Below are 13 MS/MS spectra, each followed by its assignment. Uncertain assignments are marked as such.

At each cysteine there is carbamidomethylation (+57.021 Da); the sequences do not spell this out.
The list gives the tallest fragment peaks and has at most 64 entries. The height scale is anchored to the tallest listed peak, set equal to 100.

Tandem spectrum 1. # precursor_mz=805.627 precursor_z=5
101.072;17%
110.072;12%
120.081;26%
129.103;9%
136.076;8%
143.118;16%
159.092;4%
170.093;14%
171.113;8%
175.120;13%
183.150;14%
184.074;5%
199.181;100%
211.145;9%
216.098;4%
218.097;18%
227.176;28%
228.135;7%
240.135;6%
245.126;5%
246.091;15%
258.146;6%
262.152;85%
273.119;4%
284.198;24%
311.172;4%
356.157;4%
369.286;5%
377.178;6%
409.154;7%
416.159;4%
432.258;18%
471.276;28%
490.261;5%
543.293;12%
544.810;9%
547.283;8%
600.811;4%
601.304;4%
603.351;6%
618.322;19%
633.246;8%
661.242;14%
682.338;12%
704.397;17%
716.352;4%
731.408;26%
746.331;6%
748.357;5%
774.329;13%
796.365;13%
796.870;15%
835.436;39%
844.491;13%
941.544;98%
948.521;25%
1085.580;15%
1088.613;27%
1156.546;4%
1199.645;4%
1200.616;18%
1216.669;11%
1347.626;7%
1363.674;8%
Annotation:
y1+	175.12
y3+	432.26
y4+	547.28
y5+	618.32
y6+	731.41
y7+	844.49
y8+	941.54
y8++	471.28
y9+	1088.61
y9++	544.81
y10+	1216.67
b2+	227.18
b3+	284.20
y10-NH3+	1199.65
a2+	199.18
int(IG-CO)	143.12
int(IG)	171.11
int(PI-CO)	183.15
int(PI)	211.15
int(NT)	216.10
int(IN)	228.14
int(KE-H2O)	240.14
int(KE)	258.15
int(SAN)	273.12
immonium Q	101.07
immonium H	110.07
immonium F	120.08
immonium W	159.09
Ranked matches:
1. LIGLSANTLGSHEGWINDIKDVTGSQVQFPIIADKER as its M+2 isotope [70%]
2. LIGLSAN[Deamidated]TLGSHEGWINDIKDVTGSQVQFPIIADKER as its M+1 isotope [10%]
3. LIGLSANTLGSHEGWIN[Deamidated]DIKDVTGSQVQFPIIADKER as its M+1 isotope [5%]
The 1 Da shift has two readings: isotope or deamidation.
Measured neutral mass: 4023.099 Da (M+2 peak)

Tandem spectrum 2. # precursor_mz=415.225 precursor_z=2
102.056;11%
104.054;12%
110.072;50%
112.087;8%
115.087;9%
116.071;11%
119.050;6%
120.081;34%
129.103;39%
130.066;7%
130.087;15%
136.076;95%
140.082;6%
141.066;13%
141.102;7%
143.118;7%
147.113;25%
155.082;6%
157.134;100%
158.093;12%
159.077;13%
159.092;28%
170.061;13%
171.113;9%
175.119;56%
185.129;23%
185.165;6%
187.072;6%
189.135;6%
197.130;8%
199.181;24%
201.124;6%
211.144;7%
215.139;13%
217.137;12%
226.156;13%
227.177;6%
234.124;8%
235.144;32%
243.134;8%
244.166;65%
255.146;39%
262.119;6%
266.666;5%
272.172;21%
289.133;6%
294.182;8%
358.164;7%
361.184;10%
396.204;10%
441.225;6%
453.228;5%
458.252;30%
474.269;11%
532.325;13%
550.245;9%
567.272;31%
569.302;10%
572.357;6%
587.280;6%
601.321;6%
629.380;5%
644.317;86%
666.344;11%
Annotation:
y1+	175.12
y2+	272.17
y3+	458.25
y5+	644.32
b2+	185.13
y1-NH3+	158.09
y2-NH3+	255.15
y3-NH3+	441.23
a2+	157.13
immonium E	102.06
immonium R-NH3	112.09
immonium W	159.09
Ranked matches:
1. ALGEWPR as its M+1 isotope [90%]
Chemical formula: C38H57N11O10
Calculated monoisotopic mass: 827.4290 Da
Cleavages seen: 4 of 6
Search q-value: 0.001
Measured neutral mass: 828.435 Da (M+1 peak)

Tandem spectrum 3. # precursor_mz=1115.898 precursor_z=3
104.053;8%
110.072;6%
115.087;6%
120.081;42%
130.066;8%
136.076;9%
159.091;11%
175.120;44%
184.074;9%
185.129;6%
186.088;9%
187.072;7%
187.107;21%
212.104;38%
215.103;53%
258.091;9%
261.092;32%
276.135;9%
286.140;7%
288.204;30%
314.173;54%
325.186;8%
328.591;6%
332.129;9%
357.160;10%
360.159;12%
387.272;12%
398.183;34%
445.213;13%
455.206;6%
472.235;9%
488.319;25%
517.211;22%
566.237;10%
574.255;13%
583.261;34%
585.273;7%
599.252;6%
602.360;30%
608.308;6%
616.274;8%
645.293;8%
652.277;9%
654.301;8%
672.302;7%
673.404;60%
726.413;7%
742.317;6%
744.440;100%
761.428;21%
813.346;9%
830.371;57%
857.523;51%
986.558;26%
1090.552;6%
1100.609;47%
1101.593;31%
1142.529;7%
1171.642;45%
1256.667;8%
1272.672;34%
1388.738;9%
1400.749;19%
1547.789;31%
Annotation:
y1+	175.12
y2+	288.20
y3+	387.27
y4+	488.32
y5+	602.36
y6+	673.40
y7+	744.44
y8+	857.52
y9+	986.56
y10+	1100.61
y11+	1171.64
y13+	1400.75
b2+	215.10
b3+	314.17
b4+	445.21
b5+	574.26
b6+	645.29
b8+	830.37
b7-NH3+	742.32
b8-NH3+	813.35
a2+	187.11
int(AL)	185.13
int(AN)	186.09
int(PN)	212.10
int(ME)	261.09
int(FQ)	276.14
int(MEA)	332.13
int(VME)	360.16
int(PNW)	398.18
int(PNWG)	455.21
int(PNWGQ)	583.26
immonium M	104.05
immonium F	120.08
immonium W	159.09
Ranked matches:
1. DVVMEANALAPNWGQSIFQTANEIAANTVLR as its M+2 isotope [85%]
2. DVVMEANALAPN[Deamidated]WGQSIFQTANEIAANTVLR as its M+1 isotope [10%]
The 1 Da shift has two readings: isotope or deamidation.
Chemical formula: C146H231N41O47S
Calculated monoisotopic mass: 3342.6667 Da
Cleavages seen: 18 of 30
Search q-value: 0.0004
Measured neutral mass: 3344.672 Da (M+2 peak)

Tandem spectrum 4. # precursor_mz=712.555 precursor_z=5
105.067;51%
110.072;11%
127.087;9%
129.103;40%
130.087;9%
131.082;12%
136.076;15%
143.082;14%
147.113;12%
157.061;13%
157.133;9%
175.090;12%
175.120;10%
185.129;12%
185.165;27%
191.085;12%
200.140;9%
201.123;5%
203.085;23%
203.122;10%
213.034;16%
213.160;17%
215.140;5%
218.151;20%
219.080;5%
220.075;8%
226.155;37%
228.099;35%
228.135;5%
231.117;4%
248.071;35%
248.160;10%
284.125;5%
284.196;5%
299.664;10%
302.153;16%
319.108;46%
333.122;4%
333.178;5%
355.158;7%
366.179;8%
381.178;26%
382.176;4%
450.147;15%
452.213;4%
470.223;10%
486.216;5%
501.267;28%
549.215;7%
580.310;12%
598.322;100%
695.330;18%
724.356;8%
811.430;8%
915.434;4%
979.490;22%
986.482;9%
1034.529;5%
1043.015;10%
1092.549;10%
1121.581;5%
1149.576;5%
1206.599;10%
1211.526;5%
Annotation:
y1+	147.11
y2+	218.15
y3+	333.18
y5+	501.27
y6+	598.32
y6++	299.66
y8+	811.43
b2+	248.07
b3+	319.11
b4+	450.15
b5+	549.22
y1-H2O+	129.10
y1-NH3+	130.09
y2-H2O+	200.14
y2-NH3+	201.12
y6-H2O+	580.31
y7-NH3+	695.33
a2+	220.08
int(PAD)	284.13
int(VLA)	284.20
int(AMV)	302.15
int(PPAD)	381.18
int(PPADA)	452.21
immonium H	110.07
Ranked matches:
1. SCAMVLAASPKPQEGVEDDHKGPVELVNPPADAK as its M+2 isotope [85%]
Chemical formula: C152H246N42O52S2
Calculated monoisotopic mass: 3555.7338 Da
Cleavages seen: 10 of 33
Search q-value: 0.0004
Measured neutral mass: 3557.739 Da (M+2 peak)

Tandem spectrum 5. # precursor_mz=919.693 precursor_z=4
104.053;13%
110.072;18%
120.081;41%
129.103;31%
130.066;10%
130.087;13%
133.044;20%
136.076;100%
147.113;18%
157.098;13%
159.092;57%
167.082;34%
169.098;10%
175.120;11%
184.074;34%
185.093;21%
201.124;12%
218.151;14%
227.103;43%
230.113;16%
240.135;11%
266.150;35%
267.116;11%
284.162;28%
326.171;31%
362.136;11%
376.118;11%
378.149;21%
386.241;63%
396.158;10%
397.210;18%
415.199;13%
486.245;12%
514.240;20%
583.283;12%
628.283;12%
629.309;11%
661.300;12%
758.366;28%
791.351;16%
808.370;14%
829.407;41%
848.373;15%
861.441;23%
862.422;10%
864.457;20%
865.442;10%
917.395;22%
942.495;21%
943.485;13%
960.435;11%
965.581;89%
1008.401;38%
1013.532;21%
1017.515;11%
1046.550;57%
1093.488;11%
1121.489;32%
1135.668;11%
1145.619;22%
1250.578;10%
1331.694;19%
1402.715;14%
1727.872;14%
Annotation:
y1+	147.11
y9+	1046.55
y10+	1145.62
y11+	1331.69
y12+	1402.72
y15+	1727.87
y15++	864.46
b5+	514.24
b6+	628.28
b7+	791.35
b8+	848.37
b9+	1008.40
b10+	1121.49
y1-H2O+	129.10
y1-NH3+	130.09
a5+	486.25
a10+	1093.49
int(PSV-H2O)	266.15
int(PSV)	284.16
int(PEV)	326.17
int(MYT-H2O)	378.15
int(MYT)	396.16
int(PEVA)	397.21
int(PSVM)	415.20
immonium M	104.05
immonium H	110.07
immonium F	120.08
immonium C(cam)	133.04
immonium Y	136.08
immonium W	159.09
Ranked matches:
1. GYGHVNYGCIPSVMYTFPEVAWVGQSEQELKK as its M+2 isotope [90%]
Chemical formula: C167H245N41O49S2
Calculated monoisotopic mass: 3672.7381 Da
Cleavages seen: 12 of 31
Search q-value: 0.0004
Measured neutral mass: 3674.743 Da (M+2 peak)

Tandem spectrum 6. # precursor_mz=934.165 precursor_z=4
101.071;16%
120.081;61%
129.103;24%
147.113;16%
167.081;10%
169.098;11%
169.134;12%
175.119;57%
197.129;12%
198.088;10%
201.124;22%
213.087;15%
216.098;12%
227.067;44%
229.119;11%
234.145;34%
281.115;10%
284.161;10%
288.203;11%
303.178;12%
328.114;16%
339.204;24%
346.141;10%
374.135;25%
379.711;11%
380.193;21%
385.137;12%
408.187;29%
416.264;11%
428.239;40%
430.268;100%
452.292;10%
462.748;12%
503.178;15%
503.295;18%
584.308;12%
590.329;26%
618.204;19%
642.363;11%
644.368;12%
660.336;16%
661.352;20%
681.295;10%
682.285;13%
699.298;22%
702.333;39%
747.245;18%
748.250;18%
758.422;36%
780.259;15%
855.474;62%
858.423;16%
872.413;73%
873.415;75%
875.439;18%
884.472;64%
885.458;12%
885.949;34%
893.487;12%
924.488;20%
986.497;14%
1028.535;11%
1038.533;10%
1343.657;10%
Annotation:
y1+	175.12
y2+	303.18
y3+	416.26
y4+	503.30
y5+	590.33
y6+	661.35
y7+	758.42
y7++	379.71
y8+	855.47
y8++	428.24
y9-H3PO4+	924.49
y9-H3PO4++	462.75
y10-H3PO4+	1038.53
y12-H2O++	681.30
b6-H3PO4+	699.30
b6-NH3+	780.26
a1+	101.07
int(GSA-H2O)	198.09
int(GSA)	216.10
int(PDD)	328.11
int(GPDD)	385.14
int(PASSLQ)	584.31
immonium F	120.08
Ranked matches:
1. QRT[Phospho]DTDPFGPDDSLTGSAILGGAQDNS[Phospho]PPASSLQR as its M+2 isotope [40%]
2. QRTDT[Phospho]DPFGPDDSLTGSAILGGAQDNS[Phospho]PPASSLQR as its M+2 isotope [35%]
3. QRTDTDPFGPDDS[Phospho]LTGSAILGGAQDNS[Phospho]PPASSLQR as its M+2 isotope [5%]
Too few site-determining ions to place the modification firmly.
Measured neutral mass: 3732.631 Da (M+2 peak)

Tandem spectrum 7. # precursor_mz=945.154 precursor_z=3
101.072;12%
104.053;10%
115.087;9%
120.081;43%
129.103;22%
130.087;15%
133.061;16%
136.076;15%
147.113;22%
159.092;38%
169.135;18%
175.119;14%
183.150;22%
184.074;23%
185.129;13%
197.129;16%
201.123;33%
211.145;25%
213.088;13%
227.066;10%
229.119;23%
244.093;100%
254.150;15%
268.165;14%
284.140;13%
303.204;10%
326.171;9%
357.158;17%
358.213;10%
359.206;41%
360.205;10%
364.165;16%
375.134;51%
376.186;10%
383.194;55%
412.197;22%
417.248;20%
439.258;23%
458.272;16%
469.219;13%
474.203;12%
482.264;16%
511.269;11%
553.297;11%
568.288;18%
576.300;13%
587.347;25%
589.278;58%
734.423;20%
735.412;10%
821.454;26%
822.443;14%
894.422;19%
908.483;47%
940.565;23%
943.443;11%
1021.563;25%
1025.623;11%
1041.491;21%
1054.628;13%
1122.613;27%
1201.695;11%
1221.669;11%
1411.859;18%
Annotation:
y1+	147.11
y3+	303.20
y4+	417.25
y6+	587.35
y7+	734.42
y8+	821.45
y9+	908.48
y10+	1021.56
y11+	1122.61
y12+	1221.67
b2+	244.09
b3+	375.13
b4+	474.20
y1-H2O+	129.10
y1-NH3+	130.09
y7-NH3++	359.21
y11-NH3++	553.30
b2-NH3+	227.07
int(VP-CO)	169.14
int(VP)	197.13
int(VT)	201.12
int(VGP)	254.15
int(PVA)	268.17
int(GPW[Oxidation])	357.16
int(PVAD)	383.19
int(PVADV)	482.26
immonium Q	101.07
immonium M	104.05
immonium F	120.08
immonium W	159.09
Ranked matches:
1. DQMVGPW[Oxidation]QVPVADVAVTLSSFGLNGVK as its M+3 isotope [85%]
2. DQMVGPWQVP[Oxidation]VADVAVTLSSFGLNGVK as its M+3 isotope [10%]
Too few site-determining ions to place the modification firmly.
Chemical formula: C127H200N32O39S
Calculated monoisotopic mass: 2829.4371 Da
Cleavages seen: 13 of 26
Measured neutral mass: 2832.440 Da (M+3 peak)

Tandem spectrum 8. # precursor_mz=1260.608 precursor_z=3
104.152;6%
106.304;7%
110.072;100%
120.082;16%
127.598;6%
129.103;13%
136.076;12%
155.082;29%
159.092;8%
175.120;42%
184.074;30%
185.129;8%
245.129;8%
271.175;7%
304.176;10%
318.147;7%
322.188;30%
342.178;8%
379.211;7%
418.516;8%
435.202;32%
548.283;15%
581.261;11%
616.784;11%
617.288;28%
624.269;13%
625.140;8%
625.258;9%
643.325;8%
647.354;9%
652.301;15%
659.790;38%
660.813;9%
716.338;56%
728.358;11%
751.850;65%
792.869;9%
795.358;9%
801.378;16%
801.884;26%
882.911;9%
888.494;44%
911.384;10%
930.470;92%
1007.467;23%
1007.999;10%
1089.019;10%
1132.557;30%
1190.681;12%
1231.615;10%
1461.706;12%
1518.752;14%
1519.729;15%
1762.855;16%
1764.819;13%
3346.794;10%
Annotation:
y1+	175.12
y3+	435.20
y4+	548.28
y5+	647.35
y7+	888.49
y9+	1132.56
y12+	1461.71
y13+	1518.75
y15+	1762.86
y16++	930.47
y19++	1089.02
b2+	185.13
b3+	322.19
b4+	379.21
b8+	795.36
b11++	581.26
b12++	616.78
b13++	652.30
b14++	716.34
b15++	751.85
b16++	801.38
b17+	1764.82
b17++	882.91
b3-H2O+	304.18
b16-NH3++	792.87
int(PG)	155.08
int(PF)	245.13
int(PPF)	342.18
immonium H	110.07
immonium F	120.08
immonium Y	136.08
b12++ isotope	617.29
b16++ isotope	801.88
Ranked matches:
1. LAHGESAETQHAAQAVYPGPPFGTLDEDLQVLMER as its M+2 isotope [99%]
Chemical formula: C165H253N45O55S
Calculated monoisotopic mass: 3776.8104 Da
Cleavages seen: 21 of 34
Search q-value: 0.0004
Measured neutral mass: 3778.802 Da (M+2 peak)

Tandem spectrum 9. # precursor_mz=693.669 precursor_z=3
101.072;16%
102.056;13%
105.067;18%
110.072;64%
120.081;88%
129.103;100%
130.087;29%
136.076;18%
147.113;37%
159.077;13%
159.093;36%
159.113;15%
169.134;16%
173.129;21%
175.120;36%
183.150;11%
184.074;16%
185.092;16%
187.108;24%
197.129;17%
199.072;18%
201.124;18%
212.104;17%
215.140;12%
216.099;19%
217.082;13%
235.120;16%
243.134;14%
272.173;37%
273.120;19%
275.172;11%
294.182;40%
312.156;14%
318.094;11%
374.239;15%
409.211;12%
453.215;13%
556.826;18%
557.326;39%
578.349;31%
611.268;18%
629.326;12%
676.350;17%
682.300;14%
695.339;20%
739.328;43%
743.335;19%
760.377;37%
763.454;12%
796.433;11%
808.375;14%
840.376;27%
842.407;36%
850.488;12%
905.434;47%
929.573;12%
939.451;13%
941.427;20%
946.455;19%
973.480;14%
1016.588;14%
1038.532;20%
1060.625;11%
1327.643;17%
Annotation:
y1+	147.11
y2+	294.18
y3+	409.21
y5+	611.27
y6+	682.30
y7+	739.33
y8+	840.38
y9+	941.43
y17++	946.46
b2+	187.11
b6+	695.34
b7+	842.41
b8+	939.45
b9+	1038.53
y1-H2O+	129.10
y1-NH3+	130.09
a2+	159.11
int(GAS)	216.10
int(SDD)	318.09
immonium E	102.06
immonium H	110.07
immonium F	120.08
Ranked matches:
1. VSEELHFPVVTTGASDDFK as its M+1 isotope [99%]
Chemical formula: C93H140N22O32
Calculated monoisotopic mass: 2077.0004 Da
Cleavages seen: 13 of 18
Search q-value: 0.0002
Measured neutral mass: 2077.985 Da (M+1 peak)

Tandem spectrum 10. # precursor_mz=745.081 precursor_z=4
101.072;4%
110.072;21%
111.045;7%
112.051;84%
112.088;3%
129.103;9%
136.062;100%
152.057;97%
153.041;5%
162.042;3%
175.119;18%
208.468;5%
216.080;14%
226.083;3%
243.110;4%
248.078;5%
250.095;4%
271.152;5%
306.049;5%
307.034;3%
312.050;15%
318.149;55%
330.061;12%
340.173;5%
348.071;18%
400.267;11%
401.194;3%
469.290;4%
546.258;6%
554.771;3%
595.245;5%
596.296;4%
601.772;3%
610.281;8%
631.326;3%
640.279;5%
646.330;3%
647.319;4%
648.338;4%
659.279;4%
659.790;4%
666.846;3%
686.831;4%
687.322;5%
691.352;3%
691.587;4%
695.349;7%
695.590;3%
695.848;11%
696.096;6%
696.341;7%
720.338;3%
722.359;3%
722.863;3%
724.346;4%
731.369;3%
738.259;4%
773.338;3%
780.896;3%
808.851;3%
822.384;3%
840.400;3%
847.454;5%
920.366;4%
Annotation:
y1+	175.12
y3+	400.27
y6++	401.19
b2+	271.15
b6+	738.26
b10++	595.25
b11++	659.28
b13++	773.34
b14++	808.85
y4-H3PO4+	469.29
y8-H3PO4+	847.45
y13-H3PO4++	631.33
y14-H3PO4++	666.85
y15-H3PO4++	731.37
y16-H3PO4++	780.90
b3-H3PO4+	340.17
b6-H3PO4+	640.28
b8-H3PO4+	840.40
b8-H2O+	920.37
b10-H3PO4++	546.26
b11-H3PO4++	610.28
b13-H3PO4++	724.35
immonium Q	101.07
immonium H	110.07
immonium R-NH3	112.09
Ranked matches:
1. RNS[Phospho]QGDVTHNQVEAASAGQSGPHS[Phospho]PKR as its M+2 isotope [98%]
Chemical formula: C113H185N43O48P2
Calculated monoisotopic mass: 2974.2832 Da
Cleavages seen: 9 of 26
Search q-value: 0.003
Measured neutral mass: 2976.295 Da (M+2 peak)

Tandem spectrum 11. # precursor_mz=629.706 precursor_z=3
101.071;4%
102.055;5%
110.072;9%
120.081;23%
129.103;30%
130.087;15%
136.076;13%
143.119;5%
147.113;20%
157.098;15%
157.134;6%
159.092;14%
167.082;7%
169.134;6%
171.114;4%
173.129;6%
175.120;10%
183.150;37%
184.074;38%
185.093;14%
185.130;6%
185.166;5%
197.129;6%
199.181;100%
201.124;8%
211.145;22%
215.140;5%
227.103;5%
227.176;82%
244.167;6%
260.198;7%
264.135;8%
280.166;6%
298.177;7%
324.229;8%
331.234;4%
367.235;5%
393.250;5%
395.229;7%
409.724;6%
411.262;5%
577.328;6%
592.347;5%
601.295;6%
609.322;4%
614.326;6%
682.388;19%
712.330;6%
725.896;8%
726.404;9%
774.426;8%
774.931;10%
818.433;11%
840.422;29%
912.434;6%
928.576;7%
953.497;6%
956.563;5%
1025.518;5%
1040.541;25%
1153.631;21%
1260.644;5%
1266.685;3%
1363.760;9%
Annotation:
y1+	147.11
y2+	260.20
y3+	331.23
y5+	592.35
y7+	840.42
y8+	953.50
y9+	1040.54
y10+	1153.63
y12+	1363.76
y12++	682.39
y13++	725.90
y14++	774.43
b2+	227.18
y1-H2O+	129.10
y1-NH3+	130.09
a2+	199.18
int(PS-CO)	157.10
int(AL-CO)	157.13
int(PS-H2O)	167.08
int(LS-CO)	173.13
int(LP-CO)	183.15
int(PS)	185.09
int(AL)	185.13
int(LS)	201.12
int(LP)	211.15
int(LPS-H2O)	280.17
int(LPS)	298.18
int(LLP)	324.23
int(LPSP)	395.23
int(LLPS)	411.26
immonium F	120.08
y13++ isotope	726.40
y14++ isotope	774.93
Ranked matches:
1. LLLPSPILSIPEFNALK + a sodium ion in place of a proton (+21.982 Da) (site open) [90%]
Measured neutral mass: 1886.096 Da

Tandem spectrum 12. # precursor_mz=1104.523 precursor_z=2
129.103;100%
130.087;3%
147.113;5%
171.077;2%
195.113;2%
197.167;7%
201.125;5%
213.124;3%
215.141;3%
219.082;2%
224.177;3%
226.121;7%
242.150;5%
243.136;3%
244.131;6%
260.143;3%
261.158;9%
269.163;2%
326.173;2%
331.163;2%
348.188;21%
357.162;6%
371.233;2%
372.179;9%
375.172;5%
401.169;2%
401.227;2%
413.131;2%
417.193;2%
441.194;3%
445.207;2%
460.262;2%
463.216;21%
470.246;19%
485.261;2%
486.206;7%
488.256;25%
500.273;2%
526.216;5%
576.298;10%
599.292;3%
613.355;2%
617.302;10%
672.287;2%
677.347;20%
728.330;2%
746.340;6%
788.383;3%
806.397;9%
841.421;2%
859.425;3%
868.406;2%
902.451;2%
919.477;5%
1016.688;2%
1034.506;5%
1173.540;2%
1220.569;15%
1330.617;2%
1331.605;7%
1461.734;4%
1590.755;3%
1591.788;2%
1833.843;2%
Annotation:
y1+	147.11
y2+	261.16
y3+	348.19
y4+	463.22
y5+	576.30
y6+	677.35
y7+	806.40
y8+	919.48
y9+	1034.51
y11+	1220.57
y13+	1461.73
y14+	1590.76
b3+	375.17
b4+	488.26
b5+	617.30
b6+	746.34
b7+	859.43
b10+	1173.54
y1-H2O+	129.10
y1-NH3+	130.09
y2-NH3+	244.13
y3-NH3+	331.16
y4-H2O+	445.21
y7-H2O+	788.38
y8-NH3+	902.45
y12-H2O+	1330.62
y12-NH3+	1331.61
b3-H2O+	357.16
b4-H2O+	470.25
b5-H2O+	599.29
b6-H2O+	728.33
b7-H2O+	841.42
a2+	219.08
a4+	460.26
int(TL)	215.14
int(LQ)	242.15
int(LE)	243.14
int(MK)	260.14
int(KLE)	371.23
int(LEE)	372.18
int(LEEL)	485.26
int(KLEE)	500.27
Ranked matches:
1. DMKLEELQGEDIETLDSNK as its M+1 isotope [99%]
Chemical formula: C91H151N23O38S
Calculated monoisotopic mass: 2206.0311 Da
Cleavages seen: 15 of 18
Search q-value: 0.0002
Measured neutral mass: 2207.031 Da (M+1 peak)

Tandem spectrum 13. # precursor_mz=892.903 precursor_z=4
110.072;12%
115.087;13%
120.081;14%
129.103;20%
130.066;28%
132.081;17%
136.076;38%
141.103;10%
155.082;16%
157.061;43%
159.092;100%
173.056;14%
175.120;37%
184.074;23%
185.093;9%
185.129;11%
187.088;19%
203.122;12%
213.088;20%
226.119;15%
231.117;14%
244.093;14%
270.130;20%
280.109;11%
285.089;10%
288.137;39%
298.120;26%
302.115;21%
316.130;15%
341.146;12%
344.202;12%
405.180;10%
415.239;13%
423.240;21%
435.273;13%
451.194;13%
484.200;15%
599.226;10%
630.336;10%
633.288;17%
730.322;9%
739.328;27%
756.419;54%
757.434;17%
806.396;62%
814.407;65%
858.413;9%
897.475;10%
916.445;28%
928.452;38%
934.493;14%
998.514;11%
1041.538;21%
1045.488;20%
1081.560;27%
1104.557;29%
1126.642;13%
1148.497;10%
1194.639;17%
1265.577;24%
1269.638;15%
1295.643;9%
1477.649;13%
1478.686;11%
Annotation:
y1+	175.12
y3+	435.27
y6+	756.42
y7+	916.45
y8+	1045.49
y10+	1265.58
y10++	633.29
y12+	1477.65
y12++	739.33
b2+	316.13
y12-H2O++	730.32
b2-H2O+	298.12
b3-H2O+	484.20
b4-H2O+	599.23
a2+	288.14
immonium H	110.07
immonium F	120.08
immonium Y	136.08
immonium W	159.09
Ranked matches:
1. EWWDAEQYHQLYLVNNPDGYECPSHFLR as its M+2 isotope [70%]
2. EWWDAEQYHQLYLVNN[Deamidated]PDGYECPSHFLR as its M+1 isotope [10%]
3. EWWDAEQYHQLYLVN[Deamidated]NPDGYECPSHFLR as its M+1 isotope [5%]
The 1 Da shift has two readings: isotope or deamidation.
Measured neutral mass: 3567.583 Da (M+2 peak)

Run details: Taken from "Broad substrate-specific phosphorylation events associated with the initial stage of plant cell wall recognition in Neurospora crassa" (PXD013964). Source organism: Neurospora crassa. enzyme=trypsin. Spectra from Q Exactive.